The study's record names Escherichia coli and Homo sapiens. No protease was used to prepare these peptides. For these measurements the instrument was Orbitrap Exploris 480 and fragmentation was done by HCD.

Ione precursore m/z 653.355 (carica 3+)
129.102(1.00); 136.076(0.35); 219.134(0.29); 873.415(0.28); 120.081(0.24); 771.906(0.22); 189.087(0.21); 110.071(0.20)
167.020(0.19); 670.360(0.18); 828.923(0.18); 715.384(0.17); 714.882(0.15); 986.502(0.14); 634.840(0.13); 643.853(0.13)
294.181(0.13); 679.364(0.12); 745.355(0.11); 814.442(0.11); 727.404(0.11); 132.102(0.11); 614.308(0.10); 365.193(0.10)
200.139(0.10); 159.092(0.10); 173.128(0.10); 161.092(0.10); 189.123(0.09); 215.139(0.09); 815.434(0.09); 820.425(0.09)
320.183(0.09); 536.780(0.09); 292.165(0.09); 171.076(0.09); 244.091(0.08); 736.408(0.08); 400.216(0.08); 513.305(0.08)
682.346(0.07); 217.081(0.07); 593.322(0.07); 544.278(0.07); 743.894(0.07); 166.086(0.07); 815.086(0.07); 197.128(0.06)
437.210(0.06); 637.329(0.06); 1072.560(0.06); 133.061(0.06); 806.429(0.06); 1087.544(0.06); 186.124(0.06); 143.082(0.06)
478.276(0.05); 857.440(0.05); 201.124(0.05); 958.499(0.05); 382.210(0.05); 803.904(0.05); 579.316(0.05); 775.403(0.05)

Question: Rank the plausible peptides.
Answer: NLHLTGDIHAITAANNLVA
Confidence: 99%
Other possibilities: n/a

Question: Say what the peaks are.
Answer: [(771.906, "b_15++"), (110.071, "immonium H"), (670.360, "b_13-H2O++"), (828.923, "b_16++"), (715.384, "b_14++ isotope"), (714.882, "b_14++"), (634.840, "b_12-H2O++"), (643.853, "b_12++"), (679.364, "b_13++"), (365.193, "b_3"), (200.139, "a_2"), (189.123, "y_2"), (820.425, "b_16-NH3++"), (536.780, "b_10++"), (593.322, "b_11++"), (1072.560, "b_10"), (478.276, "b_4"), (857.440, "y_17-NH3++"), (579.316, "b_5")]

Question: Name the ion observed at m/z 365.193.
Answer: The ion b_3 accounts for m/z 365.193: the first 3 residues (NLH), charge 1+.